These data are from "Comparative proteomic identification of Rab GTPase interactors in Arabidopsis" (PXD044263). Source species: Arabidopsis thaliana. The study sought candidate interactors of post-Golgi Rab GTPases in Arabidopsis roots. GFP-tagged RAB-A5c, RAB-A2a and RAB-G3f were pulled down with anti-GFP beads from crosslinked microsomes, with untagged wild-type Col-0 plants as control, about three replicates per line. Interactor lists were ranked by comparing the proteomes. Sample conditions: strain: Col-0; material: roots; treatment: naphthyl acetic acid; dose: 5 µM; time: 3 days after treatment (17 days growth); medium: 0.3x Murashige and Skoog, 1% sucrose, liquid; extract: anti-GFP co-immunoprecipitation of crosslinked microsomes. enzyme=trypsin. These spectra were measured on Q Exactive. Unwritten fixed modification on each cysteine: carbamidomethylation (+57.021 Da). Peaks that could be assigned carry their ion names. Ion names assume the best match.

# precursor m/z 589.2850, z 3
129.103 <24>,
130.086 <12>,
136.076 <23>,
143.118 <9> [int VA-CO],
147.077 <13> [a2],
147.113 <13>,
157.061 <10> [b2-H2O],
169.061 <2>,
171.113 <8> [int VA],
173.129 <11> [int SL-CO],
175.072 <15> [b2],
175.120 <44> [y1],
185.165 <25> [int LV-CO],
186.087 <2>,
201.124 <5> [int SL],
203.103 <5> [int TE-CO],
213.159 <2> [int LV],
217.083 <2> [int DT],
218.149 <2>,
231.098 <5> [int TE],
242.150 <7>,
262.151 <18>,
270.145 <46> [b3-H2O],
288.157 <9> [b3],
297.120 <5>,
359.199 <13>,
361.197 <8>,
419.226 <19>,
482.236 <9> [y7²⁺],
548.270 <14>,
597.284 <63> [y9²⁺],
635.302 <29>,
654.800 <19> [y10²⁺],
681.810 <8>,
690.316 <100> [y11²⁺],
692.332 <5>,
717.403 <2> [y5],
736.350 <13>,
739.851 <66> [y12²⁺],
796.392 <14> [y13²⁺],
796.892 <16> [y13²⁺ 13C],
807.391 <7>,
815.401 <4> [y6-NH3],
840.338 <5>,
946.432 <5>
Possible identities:
1. SSLVADTEMDEERKR (prob. 99%)
PTMs: none
Precursor mass error: +1.1 ppm
Bonds covered: 8 of 14
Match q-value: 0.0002
Observed mass: 1764.833 Da